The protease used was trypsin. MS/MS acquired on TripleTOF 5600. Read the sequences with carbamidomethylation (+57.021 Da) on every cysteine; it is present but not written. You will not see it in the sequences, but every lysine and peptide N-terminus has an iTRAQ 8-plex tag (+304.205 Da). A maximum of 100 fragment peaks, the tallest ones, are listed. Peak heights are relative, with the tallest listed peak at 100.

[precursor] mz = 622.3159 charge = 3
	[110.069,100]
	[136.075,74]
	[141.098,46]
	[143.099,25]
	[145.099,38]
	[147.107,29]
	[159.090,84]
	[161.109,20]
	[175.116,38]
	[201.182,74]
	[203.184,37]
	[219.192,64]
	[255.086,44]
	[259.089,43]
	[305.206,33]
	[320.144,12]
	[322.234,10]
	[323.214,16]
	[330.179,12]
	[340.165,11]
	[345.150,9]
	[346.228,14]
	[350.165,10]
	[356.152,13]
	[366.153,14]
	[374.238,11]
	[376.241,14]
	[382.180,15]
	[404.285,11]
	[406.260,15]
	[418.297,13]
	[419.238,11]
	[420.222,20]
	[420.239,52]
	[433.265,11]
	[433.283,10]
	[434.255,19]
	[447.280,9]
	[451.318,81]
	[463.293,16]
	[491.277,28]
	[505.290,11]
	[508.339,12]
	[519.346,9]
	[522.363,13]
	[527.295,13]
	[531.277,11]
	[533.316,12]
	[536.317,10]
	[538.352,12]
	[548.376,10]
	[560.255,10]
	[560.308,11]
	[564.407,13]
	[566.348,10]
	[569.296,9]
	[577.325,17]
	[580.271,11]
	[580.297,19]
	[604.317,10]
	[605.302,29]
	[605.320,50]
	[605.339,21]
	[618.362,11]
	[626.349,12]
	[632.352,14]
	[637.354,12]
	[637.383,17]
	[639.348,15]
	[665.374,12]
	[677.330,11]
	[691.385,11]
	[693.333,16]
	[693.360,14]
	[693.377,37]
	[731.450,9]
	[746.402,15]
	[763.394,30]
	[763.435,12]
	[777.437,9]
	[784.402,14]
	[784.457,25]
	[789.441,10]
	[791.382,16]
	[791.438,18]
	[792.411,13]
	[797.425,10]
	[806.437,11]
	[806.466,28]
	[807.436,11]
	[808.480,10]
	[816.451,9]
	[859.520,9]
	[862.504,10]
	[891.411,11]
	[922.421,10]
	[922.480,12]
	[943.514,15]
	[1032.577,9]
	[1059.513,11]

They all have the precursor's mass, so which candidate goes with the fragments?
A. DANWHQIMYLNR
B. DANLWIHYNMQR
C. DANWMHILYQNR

Candidate C, DANWMHILYQNR.

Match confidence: near certain
Ions assigned:
110.07 → H immonium
136.08 → Y immonium
159.09 → W immonium
175.12 → y1
420.24 → b1
491.28 → b2
527.30 → internal-HILY
577.33 → a3
605.32 → b3
693.36 → y5
806.47 → y6
922.42 → b5
943.51 → y7
1059.51 → b6